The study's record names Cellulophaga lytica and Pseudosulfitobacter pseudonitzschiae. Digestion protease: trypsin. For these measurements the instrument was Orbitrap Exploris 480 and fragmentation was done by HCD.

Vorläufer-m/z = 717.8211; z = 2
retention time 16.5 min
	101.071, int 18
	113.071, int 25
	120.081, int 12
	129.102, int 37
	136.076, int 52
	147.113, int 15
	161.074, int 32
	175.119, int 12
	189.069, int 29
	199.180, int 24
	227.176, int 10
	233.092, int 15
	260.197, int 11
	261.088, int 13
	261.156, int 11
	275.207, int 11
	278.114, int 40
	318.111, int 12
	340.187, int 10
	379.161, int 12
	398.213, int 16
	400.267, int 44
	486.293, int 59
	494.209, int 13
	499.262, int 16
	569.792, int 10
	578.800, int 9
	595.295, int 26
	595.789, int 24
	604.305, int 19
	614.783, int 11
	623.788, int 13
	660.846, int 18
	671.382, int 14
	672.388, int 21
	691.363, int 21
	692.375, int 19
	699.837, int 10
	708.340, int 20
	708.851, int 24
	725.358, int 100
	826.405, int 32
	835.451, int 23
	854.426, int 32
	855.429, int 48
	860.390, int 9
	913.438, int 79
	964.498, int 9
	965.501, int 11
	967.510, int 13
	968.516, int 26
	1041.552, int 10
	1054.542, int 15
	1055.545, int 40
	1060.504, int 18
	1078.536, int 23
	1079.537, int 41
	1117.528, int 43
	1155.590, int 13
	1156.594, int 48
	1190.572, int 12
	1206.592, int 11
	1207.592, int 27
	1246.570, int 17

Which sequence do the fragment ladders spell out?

The 2+ precursor ion, m/z 717.8211, has neutral mass 1433.628 Da.

Series: y; read from: C-terminus; start: water plus a proton (19.018):
y1 147.113: +128.095 = K
y2 261.156: +114.043 = N
y3 398.213: +137.057 = H
y4 499.262: +101.049 = T
y6 725.358: +226.096 = a gap that may be E + P (this step gives no order)
y7 826.405: +101.047 = T
y8 913.438: +87.033 = S
y9 1060.504: +147.066 = F
y10 1117.528: +57.024 = G
y11 1246.570: +129.042 = E
Last y ion to whole peptide (MH+): 188.06 = a gap that may be G + M, or S + T (this step gives no order)

b series, N-terminal end first, starting from the mass of a proton (1.007):
b2 189.069: +188.062 = a gap that may be G + M, or S + T (this step gives no order)
b3 318.111: +129.042 = E

Putting the steps together: (188.062 Da)EGFST(226.096 Da)THNK. This is not a full sequence.

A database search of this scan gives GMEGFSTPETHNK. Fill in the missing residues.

- GM: calculated 188.062, observed 188.062
- PE: calculated 226.095, observed 226.096
The whole peptide comes to 1433.625 Da, against 1433.628 measured.

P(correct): 99%
Annotated peaks:
Imm-F	120.081
y1-H2O	129.102
y1	147.113
a2	161.074
b2	189.069
y2	261.156
b3	318.111
y3	398.213
y4	499.262
y11-H2O^2	614.783
y11^2	623.788
y6	725.358
y7	826.405
y8	913.438
y9	1060.504
y10	1117.528
y11	1246.570
Likely co-fragmented peptide: YNTSLYSDDVKK (2+, m/z 716.85): y2 275.207, b2 278.114, b3 379.161, y6 691.363, y7 854.426, y8 967.510, y9 1054.542, y10 1155.590